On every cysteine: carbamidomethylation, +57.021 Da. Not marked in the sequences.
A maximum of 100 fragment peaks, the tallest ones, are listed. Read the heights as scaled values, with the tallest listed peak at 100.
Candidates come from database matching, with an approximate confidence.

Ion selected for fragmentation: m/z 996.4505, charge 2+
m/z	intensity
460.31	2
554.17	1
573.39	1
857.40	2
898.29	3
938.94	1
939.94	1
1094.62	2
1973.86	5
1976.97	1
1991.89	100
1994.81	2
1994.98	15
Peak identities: 460.31 = y4, 573.39 = y5, 857.40 = y15(2+), 898.29 = b7, 938.94 = y16(2+), 1094.62 = y10, 1991.89 = precursor
Match: DYNCDTEPASHEILVTK (0.90)
Calculated monoisotopic mass: 1990.8942 Da; Precursor mass error: -3.9 ppm; Share of listed intensity explained: 81%; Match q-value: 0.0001; Precursor neutral mass: 1990.886 Da

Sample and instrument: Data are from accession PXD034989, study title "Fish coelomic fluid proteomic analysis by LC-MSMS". Digestion protease: trypsin. Spectrometer: timsTOF Pro.